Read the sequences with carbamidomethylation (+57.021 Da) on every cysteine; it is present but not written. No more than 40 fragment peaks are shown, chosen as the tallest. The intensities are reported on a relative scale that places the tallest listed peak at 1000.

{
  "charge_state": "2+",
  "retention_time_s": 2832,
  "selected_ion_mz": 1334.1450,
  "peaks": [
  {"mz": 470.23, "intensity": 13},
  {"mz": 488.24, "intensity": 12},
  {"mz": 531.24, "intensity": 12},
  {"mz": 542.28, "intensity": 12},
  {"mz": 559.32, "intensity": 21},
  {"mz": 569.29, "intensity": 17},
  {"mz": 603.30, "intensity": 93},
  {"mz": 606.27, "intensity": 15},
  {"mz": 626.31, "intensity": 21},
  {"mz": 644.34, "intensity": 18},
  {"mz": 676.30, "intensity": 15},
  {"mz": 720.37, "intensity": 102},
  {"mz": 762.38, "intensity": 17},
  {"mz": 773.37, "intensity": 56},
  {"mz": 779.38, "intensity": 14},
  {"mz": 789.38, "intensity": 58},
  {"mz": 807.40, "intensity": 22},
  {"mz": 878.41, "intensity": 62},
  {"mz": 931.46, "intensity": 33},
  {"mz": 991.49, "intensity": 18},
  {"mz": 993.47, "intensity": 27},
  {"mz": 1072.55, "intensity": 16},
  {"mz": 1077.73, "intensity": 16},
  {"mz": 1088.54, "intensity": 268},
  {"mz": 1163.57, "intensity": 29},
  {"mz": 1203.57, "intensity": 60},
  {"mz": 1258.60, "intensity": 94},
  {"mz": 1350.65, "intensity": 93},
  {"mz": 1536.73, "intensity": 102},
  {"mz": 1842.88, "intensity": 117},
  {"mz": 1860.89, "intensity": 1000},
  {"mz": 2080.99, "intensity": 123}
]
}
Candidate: LTGTDVGYPGGLWFDPLGW[Dioxidation]GSGSPAK
Estimated probability: 40%
Observed mass: 2666.275 Da
Matched peaks:
m/z 603.30: y7
m/z 878.41: y9
m/z 991.49: y10
m/z 1088.54: y11
m/z 1203.57: y12
m/z 1350.65: y13
m/z 1536.73: y14
m/z 1860.89: y18
m/z 2080.99: y20
m/z 488.24: b5
m/z 644.34: b7
m/z 807.40: b8
m/z 1842.88: y18-H2O
m/z 470.23: b5-H2O
m/z 569.29: b6-H2O
m/z 626.31: b7-H2O
m/z 789.38: b8-H2O

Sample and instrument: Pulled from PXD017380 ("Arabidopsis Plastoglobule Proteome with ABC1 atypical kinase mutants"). Organism(s): Arabidopsis thaliana. Recorded for this sample: strain: Col-0; time: 2.5 weeks growth; medium: soil, 16 hour photoperiod. Proteins were subjected to digestion with trypsin. What were the spectra measured on? Q Exactive.